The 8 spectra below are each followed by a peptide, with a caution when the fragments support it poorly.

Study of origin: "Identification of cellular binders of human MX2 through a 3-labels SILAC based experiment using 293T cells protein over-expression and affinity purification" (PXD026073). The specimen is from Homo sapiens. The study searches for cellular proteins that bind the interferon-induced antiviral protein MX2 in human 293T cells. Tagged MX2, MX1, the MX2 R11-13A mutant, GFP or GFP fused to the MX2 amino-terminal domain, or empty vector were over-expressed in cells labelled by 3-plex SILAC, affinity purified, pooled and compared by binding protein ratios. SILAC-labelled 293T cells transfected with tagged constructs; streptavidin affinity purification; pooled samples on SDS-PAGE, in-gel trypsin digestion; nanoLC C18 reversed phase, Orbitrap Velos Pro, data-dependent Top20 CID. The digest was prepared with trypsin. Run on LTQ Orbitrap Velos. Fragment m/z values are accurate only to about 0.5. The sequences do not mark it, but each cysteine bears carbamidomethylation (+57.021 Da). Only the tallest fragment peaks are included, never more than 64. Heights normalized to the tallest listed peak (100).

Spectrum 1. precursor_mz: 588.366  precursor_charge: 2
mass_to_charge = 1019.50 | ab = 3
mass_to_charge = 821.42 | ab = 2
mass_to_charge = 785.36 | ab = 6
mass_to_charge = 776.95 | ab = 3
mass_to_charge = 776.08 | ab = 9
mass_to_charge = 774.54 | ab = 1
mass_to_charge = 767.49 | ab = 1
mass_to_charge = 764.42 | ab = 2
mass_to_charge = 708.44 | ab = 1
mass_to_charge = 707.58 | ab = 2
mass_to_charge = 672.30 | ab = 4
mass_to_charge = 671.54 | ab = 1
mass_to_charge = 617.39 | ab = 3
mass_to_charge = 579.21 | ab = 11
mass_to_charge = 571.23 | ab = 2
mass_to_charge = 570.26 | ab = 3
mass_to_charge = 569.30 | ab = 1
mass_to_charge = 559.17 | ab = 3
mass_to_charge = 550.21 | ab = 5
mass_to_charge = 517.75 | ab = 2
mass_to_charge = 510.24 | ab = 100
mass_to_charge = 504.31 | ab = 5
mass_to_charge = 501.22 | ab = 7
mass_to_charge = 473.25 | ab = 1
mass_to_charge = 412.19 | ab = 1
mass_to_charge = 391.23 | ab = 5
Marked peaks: 391.23 -> y3+ +PIR(+6), 504.31 -> y4+ +L, 617.39 -> y5+ +I, 764.42 -> y6+ +F, 821.42 -> y7+ +G, 1019.50 -> y9+ +PT, 510.24 -> y9++, 412.19 -> b5+, 559.17 -> b6+ +F, 672.30 -> b7+ +I, 785.36 -> b8+ +L, 501.22 -> y9-H2O++, 579.21 -> prec-H2O++
Best candidate: GVPTGFILPIR(+6) [0.99]

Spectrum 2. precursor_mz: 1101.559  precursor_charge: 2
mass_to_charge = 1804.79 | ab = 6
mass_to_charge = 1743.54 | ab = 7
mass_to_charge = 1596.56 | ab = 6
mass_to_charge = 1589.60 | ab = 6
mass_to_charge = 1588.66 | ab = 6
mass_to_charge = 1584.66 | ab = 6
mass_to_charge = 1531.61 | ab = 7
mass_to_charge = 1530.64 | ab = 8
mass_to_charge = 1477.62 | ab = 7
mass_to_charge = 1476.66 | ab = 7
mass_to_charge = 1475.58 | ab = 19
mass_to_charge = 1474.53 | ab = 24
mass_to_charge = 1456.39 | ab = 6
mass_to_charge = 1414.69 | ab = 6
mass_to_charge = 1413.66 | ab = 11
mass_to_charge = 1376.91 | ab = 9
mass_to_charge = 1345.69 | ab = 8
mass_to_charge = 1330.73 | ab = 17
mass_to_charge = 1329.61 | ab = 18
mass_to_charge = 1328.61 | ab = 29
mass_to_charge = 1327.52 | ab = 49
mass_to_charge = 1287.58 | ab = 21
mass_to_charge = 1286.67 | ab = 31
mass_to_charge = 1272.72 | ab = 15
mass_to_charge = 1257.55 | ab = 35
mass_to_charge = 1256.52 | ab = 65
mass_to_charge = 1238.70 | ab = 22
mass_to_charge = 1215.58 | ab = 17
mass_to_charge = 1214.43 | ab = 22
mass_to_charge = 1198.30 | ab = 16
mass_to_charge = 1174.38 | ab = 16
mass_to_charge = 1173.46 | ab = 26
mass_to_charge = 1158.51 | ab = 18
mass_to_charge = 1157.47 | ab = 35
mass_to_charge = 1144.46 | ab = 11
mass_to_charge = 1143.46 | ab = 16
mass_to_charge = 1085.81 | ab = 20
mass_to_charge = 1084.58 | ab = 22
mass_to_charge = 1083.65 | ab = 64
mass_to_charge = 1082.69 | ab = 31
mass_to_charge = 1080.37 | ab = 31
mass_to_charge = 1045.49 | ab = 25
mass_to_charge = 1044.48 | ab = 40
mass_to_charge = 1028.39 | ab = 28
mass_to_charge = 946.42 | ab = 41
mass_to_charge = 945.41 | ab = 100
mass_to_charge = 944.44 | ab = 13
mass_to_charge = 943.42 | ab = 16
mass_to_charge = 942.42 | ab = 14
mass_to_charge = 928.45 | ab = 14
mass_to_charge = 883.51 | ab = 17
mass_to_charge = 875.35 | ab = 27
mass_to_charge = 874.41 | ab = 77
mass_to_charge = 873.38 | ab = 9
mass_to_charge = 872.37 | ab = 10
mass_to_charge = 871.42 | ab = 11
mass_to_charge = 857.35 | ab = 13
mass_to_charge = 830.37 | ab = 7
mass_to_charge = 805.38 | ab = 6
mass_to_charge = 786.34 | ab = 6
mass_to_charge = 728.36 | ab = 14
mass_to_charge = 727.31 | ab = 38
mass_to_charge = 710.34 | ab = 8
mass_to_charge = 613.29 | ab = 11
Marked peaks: no assignments
Best candidate: none found

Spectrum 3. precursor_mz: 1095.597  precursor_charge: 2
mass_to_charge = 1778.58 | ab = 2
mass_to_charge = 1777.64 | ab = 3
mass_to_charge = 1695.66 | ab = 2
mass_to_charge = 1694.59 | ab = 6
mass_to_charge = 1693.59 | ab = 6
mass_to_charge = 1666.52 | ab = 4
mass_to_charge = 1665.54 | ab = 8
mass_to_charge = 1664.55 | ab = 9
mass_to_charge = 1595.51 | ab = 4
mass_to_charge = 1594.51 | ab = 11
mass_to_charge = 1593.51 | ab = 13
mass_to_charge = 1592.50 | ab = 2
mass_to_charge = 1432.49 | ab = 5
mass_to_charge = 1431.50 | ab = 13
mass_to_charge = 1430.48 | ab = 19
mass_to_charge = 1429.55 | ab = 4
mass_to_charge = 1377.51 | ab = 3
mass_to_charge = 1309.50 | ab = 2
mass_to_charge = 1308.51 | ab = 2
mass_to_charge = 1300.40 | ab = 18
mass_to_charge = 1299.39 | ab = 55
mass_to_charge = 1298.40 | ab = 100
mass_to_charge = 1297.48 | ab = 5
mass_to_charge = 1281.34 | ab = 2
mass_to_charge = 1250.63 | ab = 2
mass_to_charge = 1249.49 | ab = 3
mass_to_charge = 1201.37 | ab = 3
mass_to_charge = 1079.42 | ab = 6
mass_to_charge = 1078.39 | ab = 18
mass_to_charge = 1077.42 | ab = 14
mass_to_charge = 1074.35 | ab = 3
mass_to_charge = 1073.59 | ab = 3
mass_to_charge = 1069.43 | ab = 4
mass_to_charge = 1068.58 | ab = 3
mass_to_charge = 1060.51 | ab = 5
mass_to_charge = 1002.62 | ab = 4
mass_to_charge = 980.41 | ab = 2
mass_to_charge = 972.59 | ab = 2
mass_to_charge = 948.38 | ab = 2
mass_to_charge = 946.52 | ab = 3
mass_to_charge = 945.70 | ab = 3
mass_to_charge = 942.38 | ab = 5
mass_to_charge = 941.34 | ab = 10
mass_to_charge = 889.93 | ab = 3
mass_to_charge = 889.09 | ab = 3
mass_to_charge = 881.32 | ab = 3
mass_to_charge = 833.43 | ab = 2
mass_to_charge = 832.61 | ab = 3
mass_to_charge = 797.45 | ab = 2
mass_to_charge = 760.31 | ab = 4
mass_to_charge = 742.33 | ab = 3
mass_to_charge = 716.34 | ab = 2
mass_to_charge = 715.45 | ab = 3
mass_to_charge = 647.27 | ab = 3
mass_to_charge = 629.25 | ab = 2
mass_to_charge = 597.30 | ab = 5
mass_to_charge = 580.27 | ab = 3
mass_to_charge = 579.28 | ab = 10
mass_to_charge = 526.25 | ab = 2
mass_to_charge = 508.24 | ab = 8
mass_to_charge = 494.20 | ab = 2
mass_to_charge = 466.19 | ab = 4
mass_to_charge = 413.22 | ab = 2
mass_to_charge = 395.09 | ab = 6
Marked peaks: 494.20 -> y4+, 941.34 -> y8+, 1201.37 -> y10+ +ME, 1298.40 -> y11+ +P, 1430.48 -> y12+ +K(+4), 1593.51 -> y13+ +Y, 797.45 -> y13++, 1664.55 -> y14+ +A, 1777.64 -> y15+ +L, 1002.62 -> y17++ +LL, 413.22 -> b4+, 526.25 -> b5+ +L, 597.30 -> b6+ +A, 760.31 -> b7+ +Y, 1249.49 -> b11+, 1281.34 -> y11-NH3+, 395.09 -> b4-H2O+, 508.24 -> b5-H2O+, 579.28 -> b6-H2O+, 742.33 -> b7-H2O+, 580.27 -> b6-H2O+ M+1, 942.38 -> y8+ M+1, 1250.63 -> b11+ M+1, 1299.39 -> y11+ M+1, 1431.50 -> y12+ M+1, 1594.51 -> y13+ M+1, 1665.54 -> y14+ M+1, 1778.58 -> y15+ M+1
Best candidate: SVLLLAYK(+4)PMEGNFEEIAR(+6) [0.99]

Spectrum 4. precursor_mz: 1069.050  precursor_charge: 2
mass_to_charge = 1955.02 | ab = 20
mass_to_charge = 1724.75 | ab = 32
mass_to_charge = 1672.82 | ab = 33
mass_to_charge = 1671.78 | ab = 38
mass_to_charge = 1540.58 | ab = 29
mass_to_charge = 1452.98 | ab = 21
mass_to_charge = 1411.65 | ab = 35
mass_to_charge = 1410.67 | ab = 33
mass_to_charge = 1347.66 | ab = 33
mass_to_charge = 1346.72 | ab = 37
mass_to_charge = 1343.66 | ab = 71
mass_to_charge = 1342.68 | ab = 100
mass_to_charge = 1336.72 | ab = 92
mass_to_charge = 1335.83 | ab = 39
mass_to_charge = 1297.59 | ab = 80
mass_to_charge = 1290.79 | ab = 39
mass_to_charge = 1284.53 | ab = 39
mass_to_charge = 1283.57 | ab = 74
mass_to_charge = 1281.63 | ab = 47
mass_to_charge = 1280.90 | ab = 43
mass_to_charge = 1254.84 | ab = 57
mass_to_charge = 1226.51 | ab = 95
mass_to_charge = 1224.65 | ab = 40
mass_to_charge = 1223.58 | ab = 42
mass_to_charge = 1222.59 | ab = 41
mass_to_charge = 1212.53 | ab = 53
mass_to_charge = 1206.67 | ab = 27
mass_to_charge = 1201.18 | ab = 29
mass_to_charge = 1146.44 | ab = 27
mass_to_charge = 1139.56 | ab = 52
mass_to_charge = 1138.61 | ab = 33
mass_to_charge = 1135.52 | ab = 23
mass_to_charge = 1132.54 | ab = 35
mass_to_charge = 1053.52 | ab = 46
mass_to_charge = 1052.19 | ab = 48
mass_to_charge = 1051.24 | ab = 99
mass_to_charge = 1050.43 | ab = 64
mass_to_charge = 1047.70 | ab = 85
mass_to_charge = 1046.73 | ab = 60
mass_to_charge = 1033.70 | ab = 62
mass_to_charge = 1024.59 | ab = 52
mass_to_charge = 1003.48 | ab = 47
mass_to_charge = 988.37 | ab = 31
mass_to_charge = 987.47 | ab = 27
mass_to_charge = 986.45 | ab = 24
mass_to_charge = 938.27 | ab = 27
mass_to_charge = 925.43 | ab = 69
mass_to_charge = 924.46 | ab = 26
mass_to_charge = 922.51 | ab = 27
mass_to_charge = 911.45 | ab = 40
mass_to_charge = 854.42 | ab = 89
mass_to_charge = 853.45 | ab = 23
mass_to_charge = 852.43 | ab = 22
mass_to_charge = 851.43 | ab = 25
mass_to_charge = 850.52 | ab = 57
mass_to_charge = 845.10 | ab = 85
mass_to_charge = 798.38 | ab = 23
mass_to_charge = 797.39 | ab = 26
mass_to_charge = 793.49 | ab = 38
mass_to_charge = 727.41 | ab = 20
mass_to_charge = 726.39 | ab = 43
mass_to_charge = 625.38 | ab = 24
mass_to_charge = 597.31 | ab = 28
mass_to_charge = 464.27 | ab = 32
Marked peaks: 597.31 -> y5+, 726.39 -> y6+ +E, 797.39 -> y7+ +A, 854.42 -> y8+ +G, 925.43 -> y9+ +A, 1024.59 -> y10+ +V, 1139.56 -> y11+ +D, 1226.51 -> y12+ +S, 1297.59 -> y13+ +A, 1410.67 -> y14+ +L, 1033.70 -> y20++, 911.45 -> b9+, 1212.53 -> b12+ +SDV, 1283.57 -> b13+ +A, 1411.65 -> b15+ +GA, 1540.58 -> b16+ +E, 1724.75 -> b18+ +AL, 1284.53 -> b13+ M+1
Best candidate: ALINADELASDVAGAEALLDR(+10) [0.99]

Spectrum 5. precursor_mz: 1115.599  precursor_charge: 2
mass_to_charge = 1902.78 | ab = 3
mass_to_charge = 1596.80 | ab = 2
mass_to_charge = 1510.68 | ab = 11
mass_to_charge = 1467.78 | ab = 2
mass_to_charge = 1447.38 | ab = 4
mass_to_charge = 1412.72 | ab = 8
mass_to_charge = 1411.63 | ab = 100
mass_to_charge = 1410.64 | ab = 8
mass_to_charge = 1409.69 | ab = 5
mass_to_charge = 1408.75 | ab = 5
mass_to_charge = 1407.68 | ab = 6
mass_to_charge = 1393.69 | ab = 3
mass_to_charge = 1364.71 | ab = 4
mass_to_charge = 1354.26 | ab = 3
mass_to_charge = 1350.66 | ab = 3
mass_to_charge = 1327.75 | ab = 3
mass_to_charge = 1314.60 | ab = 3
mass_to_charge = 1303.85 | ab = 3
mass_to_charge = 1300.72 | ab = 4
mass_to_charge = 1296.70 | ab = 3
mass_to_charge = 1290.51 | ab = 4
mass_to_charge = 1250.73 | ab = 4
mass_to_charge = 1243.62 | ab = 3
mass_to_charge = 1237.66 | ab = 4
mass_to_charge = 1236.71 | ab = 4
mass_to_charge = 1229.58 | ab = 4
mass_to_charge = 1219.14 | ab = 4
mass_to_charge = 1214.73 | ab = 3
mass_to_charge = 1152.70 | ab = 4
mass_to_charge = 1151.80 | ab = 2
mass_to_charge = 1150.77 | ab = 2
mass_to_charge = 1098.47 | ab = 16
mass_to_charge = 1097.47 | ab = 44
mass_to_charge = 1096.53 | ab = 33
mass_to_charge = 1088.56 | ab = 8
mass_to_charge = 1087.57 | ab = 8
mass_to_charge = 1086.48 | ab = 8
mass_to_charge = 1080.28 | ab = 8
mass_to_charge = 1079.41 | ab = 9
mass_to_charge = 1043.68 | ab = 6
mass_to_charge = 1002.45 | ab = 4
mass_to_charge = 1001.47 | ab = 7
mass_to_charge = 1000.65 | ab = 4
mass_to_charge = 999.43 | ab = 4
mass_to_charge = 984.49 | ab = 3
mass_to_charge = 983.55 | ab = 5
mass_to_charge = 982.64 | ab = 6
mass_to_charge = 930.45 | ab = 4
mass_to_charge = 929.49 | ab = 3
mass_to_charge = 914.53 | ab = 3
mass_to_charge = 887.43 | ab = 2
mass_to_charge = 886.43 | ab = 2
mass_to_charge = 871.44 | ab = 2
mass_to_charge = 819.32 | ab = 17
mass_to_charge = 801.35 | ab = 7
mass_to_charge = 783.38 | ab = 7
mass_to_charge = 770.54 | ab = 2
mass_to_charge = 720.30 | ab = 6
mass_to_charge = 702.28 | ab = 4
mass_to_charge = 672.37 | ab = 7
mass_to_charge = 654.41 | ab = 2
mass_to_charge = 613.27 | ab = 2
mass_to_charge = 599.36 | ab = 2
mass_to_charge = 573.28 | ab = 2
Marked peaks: 613.27 -> y5+, 783.38 -> y7+ +GL, 930.45 -> y8+ +F, 1001.47 -> y9+ +A, 1243.62 -> y11+ +LE, 1314.60 -> y12+ +A, 1411.63 -> y13+ +P, 1510.68 -> y14+ +V, 720.30 -> b7+, 819.32 -> b8+ +V, 1229.58 -> b12+, 1300.72 -> b13+ +A, 1902.78 -> b19+, 1296.70 -> y12-H2O+, 1393.69 -> y13-H2O+, 702.28 -> b7-H2O+, 801.35 -> b8-H2O+, 1002.45 -> y9+ M+1, 1412.72 -> y13+ M+1
Best candidate: AVFSDSLVPALEAFGLEGVFR(+6) [0.99]

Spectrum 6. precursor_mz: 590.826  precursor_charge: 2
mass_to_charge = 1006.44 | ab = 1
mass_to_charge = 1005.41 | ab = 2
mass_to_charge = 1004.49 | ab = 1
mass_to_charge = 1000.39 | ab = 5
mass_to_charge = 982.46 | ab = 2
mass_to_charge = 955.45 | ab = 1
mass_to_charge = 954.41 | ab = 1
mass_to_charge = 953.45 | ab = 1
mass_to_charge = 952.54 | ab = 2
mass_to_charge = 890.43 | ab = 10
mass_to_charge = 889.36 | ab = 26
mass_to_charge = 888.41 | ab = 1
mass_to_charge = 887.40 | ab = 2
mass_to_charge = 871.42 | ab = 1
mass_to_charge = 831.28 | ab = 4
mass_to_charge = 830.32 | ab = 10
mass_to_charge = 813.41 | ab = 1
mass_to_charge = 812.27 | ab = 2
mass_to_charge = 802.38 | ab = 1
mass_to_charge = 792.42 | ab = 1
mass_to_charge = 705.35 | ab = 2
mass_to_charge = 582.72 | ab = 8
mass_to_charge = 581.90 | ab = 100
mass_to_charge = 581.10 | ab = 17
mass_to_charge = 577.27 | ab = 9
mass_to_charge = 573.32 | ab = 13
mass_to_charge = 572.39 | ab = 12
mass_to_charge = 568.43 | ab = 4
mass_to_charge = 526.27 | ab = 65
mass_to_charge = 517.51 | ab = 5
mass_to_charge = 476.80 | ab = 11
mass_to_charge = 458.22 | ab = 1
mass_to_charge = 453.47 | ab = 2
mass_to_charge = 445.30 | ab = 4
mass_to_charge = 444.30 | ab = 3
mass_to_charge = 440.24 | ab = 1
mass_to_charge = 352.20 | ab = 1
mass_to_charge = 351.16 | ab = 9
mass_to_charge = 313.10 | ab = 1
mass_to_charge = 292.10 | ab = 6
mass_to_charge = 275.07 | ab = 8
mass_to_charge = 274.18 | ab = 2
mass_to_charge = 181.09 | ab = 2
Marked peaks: 181.09 -> y1+ +R(+6), 351.16 -> y3+ +GL, 577.27 -> y5+ +PE, 889.36 -> y8+ +PSQ, 445.30 -> y8++, 526.27 -> y9++ +R(+6), 292.10 -> b2+ +ER(+6), 830.32 -> b7+, 887.40 -> b8+ +G, 444.30 -> b8++, 1000.39 -> b9+ +L, 274.18 -> b2-H2O+, 275.07 -> b2-NH3+, 581.90 -> prec-H2O++, 352.20 -> y3+ M+1, 831.28 -> b7+ M+1, 890.43 -> y8+ M+1
Best candidate: ER(+6)PSQPEGLR(+6) [0.99]

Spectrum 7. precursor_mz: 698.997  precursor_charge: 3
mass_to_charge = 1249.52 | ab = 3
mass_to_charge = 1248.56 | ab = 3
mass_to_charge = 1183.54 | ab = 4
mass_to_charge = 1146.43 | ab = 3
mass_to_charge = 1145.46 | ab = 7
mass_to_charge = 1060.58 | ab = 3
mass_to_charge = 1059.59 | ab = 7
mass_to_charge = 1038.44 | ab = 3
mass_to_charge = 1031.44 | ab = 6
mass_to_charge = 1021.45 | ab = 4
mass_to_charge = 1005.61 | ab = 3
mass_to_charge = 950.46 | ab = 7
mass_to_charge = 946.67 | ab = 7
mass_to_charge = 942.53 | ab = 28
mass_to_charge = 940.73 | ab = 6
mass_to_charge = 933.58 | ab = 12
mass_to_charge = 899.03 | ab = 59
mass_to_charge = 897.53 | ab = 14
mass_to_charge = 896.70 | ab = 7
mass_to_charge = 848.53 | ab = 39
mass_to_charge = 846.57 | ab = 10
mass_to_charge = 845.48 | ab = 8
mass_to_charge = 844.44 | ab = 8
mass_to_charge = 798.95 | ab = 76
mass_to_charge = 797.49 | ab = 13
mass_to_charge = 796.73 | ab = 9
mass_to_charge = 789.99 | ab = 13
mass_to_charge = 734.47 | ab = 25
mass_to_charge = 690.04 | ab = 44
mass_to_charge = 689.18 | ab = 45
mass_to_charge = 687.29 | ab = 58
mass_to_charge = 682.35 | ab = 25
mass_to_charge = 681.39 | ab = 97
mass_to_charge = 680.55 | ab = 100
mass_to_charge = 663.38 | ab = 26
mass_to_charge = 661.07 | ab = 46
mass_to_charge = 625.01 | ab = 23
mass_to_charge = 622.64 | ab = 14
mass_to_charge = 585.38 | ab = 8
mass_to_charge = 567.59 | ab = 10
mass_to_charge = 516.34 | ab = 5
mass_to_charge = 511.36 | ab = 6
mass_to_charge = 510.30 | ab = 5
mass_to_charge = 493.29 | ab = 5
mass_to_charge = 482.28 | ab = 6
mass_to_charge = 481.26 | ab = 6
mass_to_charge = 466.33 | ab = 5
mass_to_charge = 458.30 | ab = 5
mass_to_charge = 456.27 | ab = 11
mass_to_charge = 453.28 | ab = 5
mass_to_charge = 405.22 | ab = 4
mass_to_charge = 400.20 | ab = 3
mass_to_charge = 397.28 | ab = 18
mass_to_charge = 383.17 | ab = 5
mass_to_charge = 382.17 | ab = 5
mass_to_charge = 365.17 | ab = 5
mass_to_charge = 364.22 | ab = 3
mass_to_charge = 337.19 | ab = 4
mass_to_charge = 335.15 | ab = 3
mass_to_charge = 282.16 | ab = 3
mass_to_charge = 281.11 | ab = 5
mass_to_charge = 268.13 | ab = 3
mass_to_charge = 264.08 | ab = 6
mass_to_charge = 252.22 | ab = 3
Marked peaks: 268.13 -> y2+ +SR(+6), 405.22 -> y3+ +H, 950.46 -> y8+, 1021.45 -> y9+ +A, 511.36 -> y9++, 567.59 -> y10++ +L, 734.47 -> y13++ +AFD, 798.95 -> y14++ +E, 848.53 -> y15++ +V, 899.03 -> y16++ +T, 942.53 -> y17++ +S, 661.07 -> y18+++ +P, 400.20 -> b4+, 1145.46 -> b11+, 680.55 -> b13++ +QS, 516.34 -> y4-H2O+, 789.99 -> y14-H2O++, 281.11 -> b3-H2O+, 382.17 -> b4-H2O+, 383.17 -> b4-NH3+, 482.28 -> b5-NH3+, 933.58 -> y17-H2O++ or y8-NH3+, 1146.43 -> b11+ M+1
Best candidate: NPSTVEAFDLAQSNSEHSR(+6) [0.99]

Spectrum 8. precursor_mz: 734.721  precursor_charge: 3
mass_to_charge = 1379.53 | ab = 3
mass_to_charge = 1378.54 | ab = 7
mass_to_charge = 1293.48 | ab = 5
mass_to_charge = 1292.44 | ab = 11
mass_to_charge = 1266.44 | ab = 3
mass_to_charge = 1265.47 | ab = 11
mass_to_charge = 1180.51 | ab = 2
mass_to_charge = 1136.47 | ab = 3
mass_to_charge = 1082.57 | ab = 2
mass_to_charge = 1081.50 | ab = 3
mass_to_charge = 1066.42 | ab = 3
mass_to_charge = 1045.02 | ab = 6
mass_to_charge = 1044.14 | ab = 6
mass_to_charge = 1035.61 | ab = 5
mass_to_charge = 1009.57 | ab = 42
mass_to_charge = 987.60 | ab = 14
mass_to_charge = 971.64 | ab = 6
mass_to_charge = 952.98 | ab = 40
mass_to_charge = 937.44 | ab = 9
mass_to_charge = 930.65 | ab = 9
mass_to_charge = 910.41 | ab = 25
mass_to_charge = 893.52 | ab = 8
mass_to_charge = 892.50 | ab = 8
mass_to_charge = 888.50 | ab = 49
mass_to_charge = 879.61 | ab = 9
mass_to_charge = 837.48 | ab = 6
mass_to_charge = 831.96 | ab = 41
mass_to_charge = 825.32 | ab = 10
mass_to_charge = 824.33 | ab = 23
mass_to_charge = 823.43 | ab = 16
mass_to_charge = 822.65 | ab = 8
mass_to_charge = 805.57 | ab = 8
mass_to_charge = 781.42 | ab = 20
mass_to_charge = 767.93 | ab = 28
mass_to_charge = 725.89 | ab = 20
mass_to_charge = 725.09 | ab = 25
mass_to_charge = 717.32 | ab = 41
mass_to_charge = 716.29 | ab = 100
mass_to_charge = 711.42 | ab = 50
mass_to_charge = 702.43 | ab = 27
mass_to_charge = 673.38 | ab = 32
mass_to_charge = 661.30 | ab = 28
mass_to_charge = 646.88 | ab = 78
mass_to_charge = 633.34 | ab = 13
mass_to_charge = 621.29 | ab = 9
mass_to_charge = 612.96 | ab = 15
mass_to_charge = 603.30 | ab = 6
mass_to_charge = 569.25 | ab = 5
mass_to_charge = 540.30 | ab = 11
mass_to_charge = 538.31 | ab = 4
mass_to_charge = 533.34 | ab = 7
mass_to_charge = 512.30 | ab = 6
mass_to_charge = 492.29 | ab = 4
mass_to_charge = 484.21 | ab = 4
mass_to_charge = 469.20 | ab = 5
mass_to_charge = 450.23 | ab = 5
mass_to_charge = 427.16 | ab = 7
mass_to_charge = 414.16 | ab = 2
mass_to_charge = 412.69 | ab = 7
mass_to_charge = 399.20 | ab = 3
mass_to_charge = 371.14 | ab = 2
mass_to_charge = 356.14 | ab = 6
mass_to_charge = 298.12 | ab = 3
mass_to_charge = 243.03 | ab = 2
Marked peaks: 450.23 -> y3+ +FQR, 533.34 -> y4+ +T(-h2o), 661.30 -> y5+ +Q, 824.33 -> y6+ +Y, 412.69 -> y6++, 937.44 -> y7+ +L, 469.20 -> y7++, 1066.42 -> y8+ +E, 1292.44 -> y10+ +PE, 646.88 -> y10++, 711.42 -> y11++ +E, 767.93 -> y12++ +L, 831.96 -> y13++ +Q, 888.50 -> y14++ +L, 952.98 -> y15++ +E, 1009.57 -> y16++ +L, 298.12 -> b3+ +ALL, 427.16 -> b4+ +E, 540.30 -> b5+ +L, 781.42 -> b7+ +QL, 910.41 -> b8+ +E, 1136.47 -> b10+ +PE, 1265.47 -> b11+ +E, 633.34 -> b11++, 1378.54 -> b12+ +L, 702.43 -> y11-H2O++, 879.61 -> y14-H2O++, 892.50 -> b8-H2O+, 893.52 -> b8-NH3+, 399.20 -> a4+, 512.30 -> a5+, 825.32 -> y6+ M+1, 1266.44 -> b11+ M+1, 1293.48 -> y10+ M+1, 1379.53 -> b12+ M+1
Best candidate: ALLELQLEPEELYQT(-h2o)FQR [0.90]